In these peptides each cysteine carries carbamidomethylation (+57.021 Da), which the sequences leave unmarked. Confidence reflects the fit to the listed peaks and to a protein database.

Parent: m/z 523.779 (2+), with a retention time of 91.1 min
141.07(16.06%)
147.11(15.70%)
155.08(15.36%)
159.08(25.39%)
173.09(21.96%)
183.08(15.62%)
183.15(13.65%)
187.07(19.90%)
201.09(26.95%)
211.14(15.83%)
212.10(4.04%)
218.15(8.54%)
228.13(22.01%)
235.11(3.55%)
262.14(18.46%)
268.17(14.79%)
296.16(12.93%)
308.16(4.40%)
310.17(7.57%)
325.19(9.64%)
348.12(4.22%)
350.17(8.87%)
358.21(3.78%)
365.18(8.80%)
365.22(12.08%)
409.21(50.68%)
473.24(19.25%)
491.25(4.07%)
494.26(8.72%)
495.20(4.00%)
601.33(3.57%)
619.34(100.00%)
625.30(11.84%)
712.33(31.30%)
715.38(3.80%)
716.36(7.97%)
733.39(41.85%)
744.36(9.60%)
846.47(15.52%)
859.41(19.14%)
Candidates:
  EAINPLFDK [secure, 99%]
Calculated monoisotopic mass: 1045.5444 Da | Share of listed intensity explained: 65% | Cleavages seen: 6 of 8 | Neutral mass: 1045.543 Da
Peak annotations: y1 (147.11), a2 (173.09), b2-18 (183.08), int(PL-28) (183.15), b2 (201.09), int(PL) (211.14), int(NP) (212.10), int(IN) (228.13), y2 (262.14), b3-18 (296.16), y5^2+ (310.17), int(INP) (325.19), int(PLF) (358.21), y3 (409.21), int(PLFD) (473.24), y5-18 (601.33), y5 (619.34), y6-18 (715.38), y6-17 (716.36), y6 (733.39), y7 (846.47)
Probably mixed in: GEFSMEFAK/2 at m/z 523.24, with b2 (187.07), y2 (218.15), y3 (365.22), y4 (494.26), y5 (625.30), y6 (712.33), y7 (859.41)

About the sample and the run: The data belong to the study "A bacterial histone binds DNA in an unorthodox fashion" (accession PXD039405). Experimental condition: organism: Bdellovibrio bacteriovorus; material: cells; extract: whole cell extract; method: Q Exactive, HCD, 120 min gradient. Proteolysis: trypsin. MS2 fragmentation method: HCD.